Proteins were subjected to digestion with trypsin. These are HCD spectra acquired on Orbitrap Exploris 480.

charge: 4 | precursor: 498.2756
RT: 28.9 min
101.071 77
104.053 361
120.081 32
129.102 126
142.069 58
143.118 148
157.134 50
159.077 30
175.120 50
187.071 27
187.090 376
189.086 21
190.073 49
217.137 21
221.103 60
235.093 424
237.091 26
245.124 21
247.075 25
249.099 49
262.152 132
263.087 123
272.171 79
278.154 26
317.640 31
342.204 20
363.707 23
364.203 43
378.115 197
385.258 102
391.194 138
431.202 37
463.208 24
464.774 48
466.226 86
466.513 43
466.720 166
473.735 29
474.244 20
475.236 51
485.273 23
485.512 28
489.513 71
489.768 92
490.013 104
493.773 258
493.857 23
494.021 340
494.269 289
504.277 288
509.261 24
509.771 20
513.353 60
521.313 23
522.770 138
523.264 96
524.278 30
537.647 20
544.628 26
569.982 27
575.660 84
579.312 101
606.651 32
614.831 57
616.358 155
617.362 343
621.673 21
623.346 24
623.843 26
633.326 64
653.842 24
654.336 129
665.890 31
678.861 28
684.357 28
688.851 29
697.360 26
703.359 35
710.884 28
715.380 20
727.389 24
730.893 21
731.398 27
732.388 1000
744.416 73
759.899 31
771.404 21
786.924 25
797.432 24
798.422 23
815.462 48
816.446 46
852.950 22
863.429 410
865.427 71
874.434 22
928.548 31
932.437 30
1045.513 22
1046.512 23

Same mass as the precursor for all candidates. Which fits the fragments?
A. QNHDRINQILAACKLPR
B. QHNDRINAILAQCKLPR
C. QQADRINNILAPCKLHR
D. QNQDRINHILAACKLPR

B

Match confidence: 0.99
What each peak is: 101.071 a1; 175.120 y1; 249.099 b2-NH3; 272.171 y2; 317.640 b5-NH3++; 364.203 y6-NH3++; 385.258 y3; 431.202 b7-NH3++; 464.774 y8++; 466.226 b8-H2O++; 466.720 b8-NH3++; 475.236 b8++; 493.773 precursor-H2O++++; 494.021 precursor-NH3++++; 494.269 precursor-NH3++++ 13C; 513.353 y4; 521.313 y9++; 522.770 b9-H2O++; 523.264 b9-NH3++; 537.647 y14+++; 575.660 y15+++; 579.312 b10-H2O++; 614.831 b11-H2O++; 616.358 y5; 623.843 b11++; 678.861 b12-H2O++; 727.389 y6-NH3; 744.416 y6; 798.422 y7-NH3; 815.462 y7; 928.548 y8; 932.437 b8-NH3; 1045.513 b9-NH3; 1046.512 b9-NH3 13C
Probable second peptide in the scan: MMDLLESR (2+, m/z 497.74): 262.152 y2; 263.087 b2; 378.115 b3; 391.194 y3; 504.277 y4; 617.362 y5; 732.388 y6; 863.429 y7